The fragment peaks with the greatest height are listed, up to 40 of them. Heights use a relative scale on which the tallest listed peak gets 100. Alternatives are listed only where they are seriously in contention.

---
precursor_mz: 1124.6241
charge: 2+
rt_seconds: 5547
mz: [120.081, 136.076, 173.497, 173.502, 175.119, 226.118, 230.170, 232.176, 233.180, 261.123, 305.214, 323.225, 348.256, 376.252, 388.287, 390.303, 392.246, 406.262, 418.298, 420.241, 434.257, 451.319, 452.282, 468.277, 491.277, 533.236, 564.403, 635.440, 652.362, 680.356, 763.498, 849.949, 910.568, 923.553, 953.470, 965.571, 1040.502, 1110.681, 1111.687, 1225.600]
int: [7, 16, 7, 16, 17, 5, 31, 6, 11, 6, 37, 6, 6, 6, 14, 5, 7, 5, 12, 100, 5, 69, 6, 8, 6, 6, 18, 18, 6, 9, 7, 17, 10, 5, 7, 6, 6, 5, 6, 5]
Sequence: (tmtpro)-DPYSGQSVSLFQALK(tmtpro)
Estimated confidence: 99%
PTMs: a TMTpro tag on the N-terminus and a TMTpro tag on K15 | Mass error: -2.7 ppm | Explained intensity: 61% | Cleavages seen: 9 of 14 | Order not shown by the fragments: P2-Y3, S4-V8
Assigned peaks: 420.241 = b1, 451.319 = y1, 305.214 = tag ion, 564.403 = y2, 635.440 = y3, 136.076 = Y immonium, 910.568 = y5, 680.356 = b3, 763.498 = y4, 120.081 = F immonium, 392.246 = a1, 261.123 = int PY, 533.236 = int PYSGQ, 1111.687 = y7+i, 652.362 = a3, 1225.600 = b9, 1110.681 = y7

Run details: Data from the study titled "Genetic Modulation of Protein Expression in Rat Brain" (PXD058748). Taxon: Rattus norvegicus. Sample details: material: whole brain. Proteins were digested with trypsin. Precursors were fragmented using HCD; instrument: Orbitrap Fusion.